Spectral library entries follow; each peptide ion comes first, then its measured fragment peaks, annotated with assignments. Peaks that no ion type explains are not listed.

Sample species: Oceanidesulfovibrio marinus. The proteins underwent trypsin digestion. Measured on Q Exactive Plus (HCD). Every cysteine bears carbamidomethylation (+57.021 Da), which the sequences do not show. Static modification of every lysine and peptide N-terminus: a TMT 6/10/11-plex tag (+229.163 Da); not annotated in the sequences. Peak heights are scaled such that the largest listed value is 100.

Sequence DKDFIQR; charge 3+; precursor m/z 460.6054
{101.071, 12} (immonium Q)
{112.087, 11} (immonium R-NH3)
{120.081, 25} (immonium F)
{157.109, 4} (y1-H2O)
{158.092, 18} (y1-NH3)
{175.119, 87} (y1)
{230.170, 27} (cleaved tag)
{286.150, 13} (y2-NH3)
{303.177, 9} (y2)
{345.196, 13} (b1)
{351.731, 5} (b2^2)
{409.244, 100} (b3^2)
{416.263, 4} (y3)
{454.601, 6} (precursor-H2O^3)
{482.778, 52} (b4^2)
{518.310, 15} (y6^2)
{539.320, 42} (b5^2)
{563.330, 42} (y4)
{603.350, 28} (b6^2)
Certainty: 99%

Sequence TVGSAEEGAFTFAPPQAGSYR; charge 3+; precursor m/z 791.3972
{102.055, 9} (immonium E)
{120.081, 78} (immonium F)
{136.076, 2} (immonium Y)
{141.102, 3} (internal-AP-CO)
{169.097, 2} (internal-AP)
{175.119, 6} (y1)
{187.071, 4} (internal-EG)
{191.117, 2} (internal-AF-CO)
{201.087, 2} (internal-AE)
{219.113, 2} (internal-AF)
{221.128, 8} (internal-FT-CO)
{230.170, 4} (cleaved tag)
{231.112, 16} (internal-FT-H2O)
{241.081, 3} (internal-EE-H2O)
{249.123, 14} (internal-FT)
{258.108, 2} (internal-EGA)
{259.092, 3} (internal-EE)
{298.103, 3} (internal-EEG-H2O)
{302.149, 7} (internal-AFT-H2O)
{316.113, 4} (internal-EEG)
{320.160, 4} (internal-AFT)
{323.170, 2} (internal-PPQ)
{331.216, 3} (b1)
{338.181, 3} (y2)
{377.180, 1} (internal-GAFT)
{378.180, 4} (internal-FTF-H2O)
{389.695, 13} (y7^2)
{394.207, 3} (internal-APPQ)
{396.190, 1} (internal-FTF)
{425.213, 1} (y3)
{430.286, 5} (b2)
{438.221, 51} (y8^2)
{467.229, 1} (internal-AFTF)
{473.738, 1} (y9^2)
{482.235, 5} (y4)
{487.306, 3} (b3)
{553.271, 4} (y5)
{556.326, 2} (b4-H2O)
{574.339, 6} (b4)
{627.366, 4} (b5-H2O)
{645.376, 16} (b5)
{681.331, 4} (y6)
{746.423, 2} (a6)
{774.418, 18} (b6)
{778.383, 13} (y7)
{857.426, 2} (y8-H2O)
{858.409, 6} (y8-NH3)
{875.436, 100} (y8)
{903.460, 13} (b7)
{942.469, 2} (b8-H2O)
{946.473, 28} (y9)
{960.482, 18} (b8)
{1003.524, 4} (a9)
{1013.506, 4} (b9-H2O)
{1031.519, 37} (b9)
{1093.542, 15} (y10)
{1150.586, 2} (a10)
{1178.587, 7} (b10)
{1194.588, 10} (y11)
{1261.625, 7} (b11-H2O)
{1279.636, 3} (b11)
{1341.661, 2} (y12)
{1426.693, 2} (b12)
{1497.735, 3} (b13)
Certainty: 99%

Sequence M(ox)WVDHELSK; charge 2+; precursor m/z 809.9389
{230.170, 10} (cleaved tag)
{376.275, 4} (y1)
{377.205, 3} (b1)
{463.307, 4} (y2)
{499.286, 2} (b2-CH4SO)
{563.284, 2} (b2)
{576.392, 5} (y3)
{598.354, 2} (b3-CH4SO)
{621.837, 1} (y8^2)
{662.350, 1} (b3)
{705.434, 3} (y4)
{713.381, 8} (b4-CH4SO)
{777.374, 4} (b4)
{777.937, 100} (precursor-CH4SO^2)
{800.928, 3} (precursor-H2O^2)
{842.493, 12} (y5)
{957.521, 3} (y6)
{979.482, 2} (b6-CH4SO)
{1056.588, 2} (y7)
{1242.669, 2} (y8)
Certainty: 99%